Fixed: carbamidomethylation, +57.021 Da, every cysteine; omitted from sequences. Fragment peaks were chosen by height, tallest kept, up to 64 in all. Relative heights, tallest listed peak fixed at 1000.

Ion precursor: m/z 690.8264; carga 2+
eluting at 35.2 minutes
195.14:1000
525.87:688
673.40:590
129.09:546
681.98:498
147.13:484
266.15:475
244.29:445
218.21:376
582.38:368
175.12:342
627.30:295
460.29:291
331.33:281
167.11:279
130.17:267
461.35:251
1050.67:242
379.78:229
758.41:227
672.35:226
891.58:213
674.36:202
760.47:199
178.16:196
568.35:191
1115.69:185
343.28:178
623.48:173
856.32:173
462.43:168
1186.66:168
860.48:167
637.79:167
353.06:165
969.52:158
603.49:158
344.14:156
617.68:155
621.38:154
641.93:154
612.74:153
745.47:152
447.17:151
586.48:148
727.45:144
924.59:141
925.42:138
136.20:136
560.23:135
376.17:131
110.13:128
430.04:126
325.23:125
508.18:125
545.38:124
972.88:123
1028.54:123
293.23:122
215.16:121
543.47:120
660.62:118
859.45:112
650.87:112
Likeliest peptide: GHASHMHYELAK
How sure: very strong
Chemical formula: C60H89N19O17S
Calculated mass: 1379.6405 Da
Precursor error: -1.6 ppm
Share of listed intensity explained: 48%
Cleavages seen: 10 of 11
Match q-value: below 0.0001
Residues whose order the peaks leave open: G1-H2
Fragment ions: 195.14 is b(2); 525.87 is b(9)++; 129.09 is y(1)-H2O; 681.98 is precursor-H2O++; 147.13 is y(1); 266.15 is b(3); 218.21 is y(2); 582.38 is b(10)++; 460.29 is y(4); 331.33 is y(3); 167.11 is a(2); 758.41 is b(7); 891.58 is y(7); 760.47 is y(6); 1115.69 is y(9); 623.48 is y(5); 1186.66 is y(10); 621.38 is b(6); 136.20 is imm(Y); 110.13 is imm(H); 325.23 is a(4); 1028.54 is y(8)

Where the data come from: Conditions of this sample: organism: Salmonella enterica serovar Typhimurium; material: cells; medium: M9CA medium with glucose. The protein sample was treated with trypsin for digestion. The experiment used Orbitrap Fusion Lumos as its mass spectrometer. Fragment m/z values are accurate only to about 0.5.